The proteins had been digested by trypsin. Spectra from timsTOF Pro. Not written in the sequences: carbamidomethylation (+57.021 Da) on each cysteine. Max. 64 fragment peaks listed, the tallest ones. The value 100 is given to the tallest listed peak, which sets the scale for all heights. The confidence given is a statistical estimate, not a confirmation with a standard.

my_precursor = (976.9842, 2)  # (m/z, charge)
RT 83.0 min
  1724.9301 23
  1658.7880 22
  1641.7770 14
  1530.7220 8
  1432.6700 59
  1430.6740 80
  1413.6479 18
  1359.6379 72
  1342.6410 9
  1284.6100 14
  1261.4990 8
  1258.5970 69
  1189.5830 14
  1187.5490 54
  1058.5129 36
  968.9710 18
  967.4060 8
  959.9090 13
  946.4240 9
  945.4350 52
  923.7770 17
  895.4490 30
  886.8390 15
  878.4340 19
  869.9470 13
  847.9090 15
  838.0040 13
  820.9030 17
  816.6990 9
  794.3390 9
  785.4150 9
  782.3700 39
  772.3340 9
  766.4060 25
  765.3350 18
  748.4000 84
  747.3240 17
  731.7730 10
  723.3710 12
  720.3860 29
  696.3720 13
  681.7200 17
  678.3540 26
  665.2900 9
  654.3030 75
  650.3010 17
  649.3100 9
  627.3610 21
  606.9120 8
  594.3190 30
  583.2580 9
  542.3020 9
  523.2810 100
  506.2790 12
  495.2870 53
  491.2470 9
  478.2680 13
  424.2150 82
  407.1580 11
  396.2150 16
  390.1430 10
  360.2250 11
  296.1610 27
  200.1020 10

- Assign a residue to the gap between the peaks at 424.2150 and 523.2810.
  A gap of 99.0660 fits valine (V), residue mass 99.0684.

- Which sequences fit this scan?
  [-17.0265]-QIAQVATAELYQYDQTK
Estimated confidence: 0.99

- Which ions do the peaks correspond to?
    523.2810 b5
  748.4000 b8-H2O
  424.2150 b4
  1430.6740 y12
  654.3030 y5
  1359.6379 y11
  1258.5970 y10
  1187.5490 y9
  495.2870 a5
  945.4350 y7
  782.3700 y6
  1058.5129 y8
  895.4490 b9
  594.3190 b6
  296.1610 b3
  678.3540 b7-NH3
  766.4060 b8
  878.4340 b9-NH3
  765.3350 y6-NH3
  1413.6479 y12-NH3
  820.9030 y14-NH3(2+)
  407.1580 internal QYD
  200.1020 internal AQ
  1342.6410 y11-NH3
  491.2470 y4

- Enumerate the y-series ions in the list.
  y4, y5, y6, y7, y8, y9, y10, y11 and y12.

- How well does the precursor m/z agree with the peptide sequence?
  Computed m/z 976.9836, giving +0.6 ppm error.

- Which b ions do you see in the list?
  b3, b4, b5, b6, b8 and b9.